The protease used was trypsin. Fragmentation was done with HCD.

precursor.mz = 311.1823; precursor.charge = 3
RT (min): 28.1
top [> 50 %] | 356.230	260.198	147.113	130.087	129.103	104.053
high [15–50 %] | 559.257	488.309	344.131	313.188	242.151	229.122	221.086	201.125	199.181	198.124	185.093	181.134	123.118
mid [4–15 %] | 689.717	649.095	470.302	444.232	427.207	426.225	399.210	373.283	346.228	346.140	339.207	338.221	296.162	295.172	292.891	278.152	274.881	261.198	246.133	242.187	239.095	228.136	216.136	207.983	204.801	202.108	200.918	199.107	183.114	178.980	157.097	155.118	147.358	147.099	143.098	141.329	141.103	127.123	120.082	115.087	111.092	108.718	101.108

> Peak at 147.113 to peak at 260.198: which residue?
Gap 113.085: leucine or isoleucine (L/I), residue mass 113.084.

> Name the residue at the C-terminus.
K (lysine).

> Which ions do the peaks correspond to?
{"147.11": "y1", "260.20": "y2", "373.28": "y3", "488.31": "y4", "216.14": "b2", "313.19": "b3", "157.10": "b3^2+", "444.23": "b4", "559.26": "b5", "129.10": "y1-H2O", "130.09": "y1-NH3", "242.19": "y2-H2O", "470.30": "y4-H2O", "198.12": "b2-H2O", "199.11": "b2-NH3", "296.16": "b3-NH3", "427.21": "b4-NH3", "101.11": "a1", "185.09": "internal SP", "344.13": "internal PMD", "104.05": "immonium M"}

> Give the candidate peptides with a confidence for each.
KSPMDIIK (prob. 0.99)

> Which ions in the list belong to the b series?
b2, b3, b4 and b5.